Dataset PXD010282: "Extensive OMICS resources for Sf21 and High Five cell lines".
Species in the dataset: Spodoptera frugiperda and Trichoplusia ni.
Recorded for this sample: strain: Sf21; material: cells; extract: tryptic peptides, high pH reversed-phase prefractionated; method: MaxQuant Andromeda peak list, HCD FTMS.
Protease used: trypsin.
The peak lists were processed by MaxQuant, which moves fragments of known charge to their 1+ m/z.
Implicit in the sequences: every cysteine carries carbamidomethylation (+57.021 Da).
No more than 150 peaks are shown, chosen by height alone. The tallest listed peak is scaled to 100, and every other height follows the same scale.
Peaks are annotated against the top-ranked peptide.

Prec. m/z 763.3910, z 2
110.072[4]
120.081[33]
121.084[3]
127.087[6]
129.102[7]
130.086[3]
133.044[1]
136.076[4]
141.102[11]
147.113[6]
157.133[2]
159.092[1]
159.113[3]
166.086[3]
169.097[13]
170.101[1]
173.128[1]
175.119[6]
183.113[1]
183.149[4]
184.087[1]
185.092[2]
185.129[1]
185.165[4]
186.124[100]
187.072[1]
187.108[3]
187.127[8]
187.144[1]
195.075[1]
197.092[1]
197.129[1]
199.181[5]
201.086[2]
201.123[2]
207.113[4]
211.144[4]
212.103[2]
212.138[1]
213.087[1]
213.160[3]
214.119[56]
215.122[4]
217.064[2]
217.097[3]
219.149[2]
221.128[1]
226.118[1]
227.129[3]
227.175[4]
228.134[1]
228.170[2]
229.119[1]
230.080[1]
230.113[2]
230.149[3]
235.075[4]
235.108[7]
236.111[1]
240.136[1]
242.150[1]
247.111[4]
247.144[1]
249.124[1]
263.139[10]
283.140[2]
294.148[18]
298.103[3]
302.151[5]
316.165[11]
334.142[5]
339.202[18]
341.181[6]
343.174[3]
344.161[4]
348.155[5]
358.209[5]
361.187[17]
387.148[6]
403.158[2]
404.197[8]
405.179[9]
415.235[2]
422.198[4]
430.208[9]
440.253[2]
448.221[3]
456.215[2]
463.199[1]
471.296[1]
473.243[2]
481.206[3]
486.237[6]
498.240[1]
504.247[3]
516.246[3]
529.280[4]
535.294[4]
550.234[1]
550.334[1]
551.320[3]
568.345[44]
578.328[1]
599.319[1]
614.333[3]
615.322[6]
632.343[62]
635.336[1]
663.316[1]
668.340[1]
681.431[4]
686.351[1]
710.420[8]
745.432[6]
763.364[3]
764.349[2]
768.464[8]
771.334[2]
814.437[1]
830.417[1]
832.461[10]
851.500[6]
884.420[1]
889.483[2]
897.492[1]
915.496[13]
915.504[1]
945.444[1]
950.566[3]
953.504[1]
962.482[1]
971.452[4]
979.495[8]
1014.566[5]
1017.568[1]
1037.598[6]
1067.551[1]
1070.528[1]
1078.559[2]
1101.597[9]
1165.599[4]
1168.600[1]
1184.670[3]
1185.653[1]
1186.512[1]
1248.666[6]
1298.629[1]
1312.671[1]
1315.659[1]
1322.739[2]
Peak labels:
- y1 +K, 147.113
- y2 +M[Oxidation], 294.148
- y4 +LQ, 535.294
- y5 +P, 632.343
- y6 +L, 745.432
- y7 +S, 832.461
- y8 +M[Oxidation], 979.495
- y9 +V, 1078.559
- y10 +S, 1165.599
- y11 +F, 1312.671
- b2 +NV, 214.119
- b3 +F, 361.187
- b4 +S, 448.221
- y1-H2O, 129.102
- y1-NH3, 130.086
- y2-CH4SO, 230.149
- y3-CH4SO, 358.209
- y3-H2O, 404.197
- y3-NH3, 405.179
- y4-CH4SO, 471.296
- y5-CH4SO, 568.345
- y5-NH3, 615.322
- y6-CH4SO, 681.431
- y7-CH4SO, 768.464
- y8-CH4SO, 915.496
- y9-CH4SO, 1014.566
- y10-CH4SO, 1101.597
- y11-CH4SO, 1248.666
- b2-NH3, 197.092
- b3-H2O, 343.174
- b3-NH3, 344.161
- b4-H2O, 430.208
- b5-H2O, 529.280
- a2, 186.124
- int. SV-CO, 159.113
- int. SV-H2O, 169.097
- int. SL-CO, 173.128
- int. SL-H2O, 183.113
- int. LP-CO, 183.149
- int. SV, 187.108
- int. SL, 201.123
- int. FS-CO, 207.113
- int. LP, 211.144
- int. M[Oxidation]S-H2O, 217.064
- int. FS-H2O, 217.097
- int. VF-CO, 219.149
- int. M[Oxidation]S, 235.075
- int. FS, 235.108
- int. LQ, 242.150
- int. VM[Oxidation], 247.111
- int. VF, 247.144
- int. SVM[Oxidation], 334.142
- int. PLQ, 339.202
- int. PLQM[Oxidation], 486.237
- imm F, 120.081
- imm F isotope, 121.084
- int. SV-H2O isotope, 170.101
- a2 isotope, 187.127
- b2 isotope, 215.122
- int. FS isotope, 236.111
Sequence: NVFSVM[Oxidation]SLPLQM[Oxidation]K
Estimated probability: 99%
Not ruled out: none
Mods: oxidation on M6 and oxidation on M12
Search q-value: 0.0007